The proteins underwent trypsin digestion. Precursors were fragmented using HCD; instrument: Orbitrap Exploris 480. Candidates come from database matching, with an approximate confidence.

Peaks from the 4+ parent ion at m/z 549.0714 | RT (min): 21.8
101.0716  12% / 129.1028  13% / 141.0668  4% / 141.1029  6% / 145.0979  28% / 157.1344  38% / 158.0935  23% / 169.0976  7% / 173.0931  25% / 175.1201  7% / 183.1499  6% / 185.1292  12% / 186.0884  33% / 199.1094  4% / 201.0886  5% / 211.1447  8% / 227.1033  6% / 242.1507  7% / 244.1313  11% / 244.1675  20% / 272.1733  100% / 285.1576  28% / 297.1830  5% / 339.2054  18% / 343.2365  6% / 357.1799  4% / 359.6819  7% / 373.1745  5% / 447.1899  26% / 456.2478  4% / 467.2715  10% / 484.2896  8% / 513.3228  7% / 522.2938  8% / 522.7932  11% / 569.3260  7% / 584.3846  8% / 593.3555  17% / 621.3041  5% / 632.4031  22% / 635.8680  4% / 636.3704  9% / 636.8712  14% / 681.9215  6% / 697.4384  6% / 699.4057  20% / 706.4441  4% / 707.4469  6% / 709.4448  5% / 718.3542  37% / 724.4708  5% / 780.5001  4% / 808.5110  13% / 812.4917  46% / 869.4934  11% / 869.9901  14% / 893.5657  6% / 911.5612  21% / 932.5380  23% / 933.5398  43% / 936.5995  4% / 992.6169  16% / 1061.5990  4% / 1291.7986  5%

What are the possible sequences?
ALGVTRVPVVKGQGIPAYDPR (prob. 0.99)

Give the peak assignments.
101.0716 imm Q | 157.1344 a2 | 158.0935 y1-NH3 | 175.1201 y1 | 185.1292 b2 | 242.1507 b3 | 272.1733 y2 | 339.2054 internal-GIPA | 359.6819 y6^2 | 447.1899 internal-PAYD | 621.3041 y5 | 681.9215 b14^2 | 697.4384 b7 | 718.3542 y6 | 893.5657 b9
Looks chimeric with: NAVLDAGIVPK (2+), giving 186.0884 b2 | 244.1675 y2 | 285.1576 b3 | 343.2365 y3 | 699.4057 y7 | 812.4917 y8 | 911.5612 y9